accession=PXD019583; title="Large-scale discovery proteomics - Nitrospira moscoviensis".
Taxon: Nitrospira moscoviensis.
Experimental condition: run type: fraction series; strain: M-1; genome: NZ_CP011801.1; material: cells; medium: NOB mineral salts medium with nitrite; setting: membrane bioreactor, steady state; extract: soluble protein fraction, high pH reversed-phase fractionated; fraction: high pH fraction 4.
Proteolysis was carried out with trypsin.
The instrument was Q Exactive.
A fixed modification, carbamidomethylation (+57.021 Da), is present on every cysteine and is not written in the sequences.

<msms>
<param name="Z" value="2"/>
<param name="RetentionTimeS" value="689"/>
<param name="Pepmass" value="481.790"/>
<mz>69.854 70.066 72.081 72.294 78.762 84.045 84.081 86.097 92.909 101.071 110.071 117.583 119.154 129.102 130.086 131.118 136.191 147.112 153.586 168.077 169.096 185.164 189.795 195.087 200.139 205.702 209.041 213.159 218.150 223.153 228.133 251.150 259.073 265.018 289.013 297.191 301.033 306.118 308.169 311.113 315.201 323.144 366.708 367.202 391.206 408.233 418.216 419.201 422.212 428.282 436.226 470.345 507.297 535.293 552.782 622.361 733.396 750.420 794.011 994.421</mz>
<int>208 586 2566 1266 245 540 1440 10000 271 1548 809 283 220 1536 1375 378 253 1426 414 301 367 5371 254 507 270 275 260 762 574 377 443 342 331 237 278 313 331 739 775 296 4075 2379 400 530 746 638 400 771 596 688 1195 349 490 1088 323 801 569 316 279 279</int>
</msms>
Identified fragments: 147.112: y1, 218.150: y2, 315.201: y3, 428.282: y4, 622.361: y6, 750.420: y7, 213.159: b2, 535.293: b5, 129.102: y1-18, 130.086: y1-17, 200.139: y2-18, 297.191: y3-18, 733.396: y7-17, 367.202: y7-17^2, 185.164: a2, 507.297: a5, 169.096: internal PA, 195.087: internal GH, 223.153: internal HI-28, 228.133: internal VQ, 251.150: internal HI, 308.169: internal GHI, 323.144: internal QGH, 422.212: internal VQGH, 436.226: internal QGHI, 70.066: Imm-P, 72.081: Imm-V, 84.045: Imm-Q-17, 84.081: Imm-K-17, 86.097: Imm-L/I, 101.071: Imm-Q, 110.071: Imm-H
Peptide candidates:
* IVQGHIPAK - very high, 99%
Modifications: none; Molecular formula: C44H75N13O11; Monoisotopic mass: 961.5709 Da; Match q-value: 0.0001; From protein: Putative HIT-like protein (NITMOv2_0845, A0A0K2G8L1); Protein positions: 9-17; Residues the ladder does not order: I1-V2, G4-H5